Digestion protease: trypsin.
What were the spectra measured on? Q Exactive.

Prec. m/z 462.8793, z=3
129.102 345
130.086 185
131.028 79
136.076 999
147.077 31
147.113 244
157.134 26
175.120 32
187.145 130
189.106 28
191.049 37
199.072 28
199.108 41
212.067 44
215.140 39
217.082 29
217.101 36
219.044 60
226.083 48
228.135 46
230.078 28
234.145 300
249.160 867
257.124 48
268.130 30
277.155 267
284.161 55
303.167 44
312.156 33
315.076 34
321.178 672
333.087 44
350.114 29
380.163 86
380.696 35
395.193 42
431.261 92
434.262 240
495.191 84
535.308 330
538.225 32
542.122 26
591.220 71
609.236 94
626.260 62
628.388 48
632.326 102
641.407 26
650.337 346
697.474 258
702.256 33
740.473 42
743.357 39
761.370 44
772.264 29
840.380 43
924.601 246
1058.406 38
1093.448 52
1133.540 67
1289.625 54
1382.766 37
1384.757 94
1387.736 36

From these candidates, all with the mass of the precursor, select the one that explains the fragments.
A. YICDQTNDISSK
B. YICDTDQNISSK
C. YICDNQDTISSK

Answer: C (YICDNQDTISSK). Counting the matched b and y ions gives 7 for A, 7 for B and 10 for C.

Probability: 99%
Annotated peaks: 147.113 -> y1, 234.145 -> y2, 321.178 -> y3, 434.262 -> y4, 535.308 -> y5, 650.337 -> y6, 277.155 -> b2, 380.163 -> b3, 495.191 -> b4, 609.236 -> b5, 129.102 -> y1-H2O, 130.086 -> y1-NH3, 303.167 -> y3-H2O, 632.326 -> y6-H2O, 761.370 -> y7-NH3, 380.696 -> y7-H2O²⁺, 1093.448 -> y10-NH3, 591.220 -> b5-H2O, 249.160 -> a2, 187.145 -> int(TI-CO), 189.106 -> int(IC-CO), 191.049 -> int(CD-CO), 199.072 -> int(DT-H2O), 215.140 -> int(TI), 217.082 -> int(DT), 217.101 -> int(IC), 219.044 -> int(CD), 230.078 -> int(DN), 333.087 -> int(CDN), 136.076 -> Imm-Y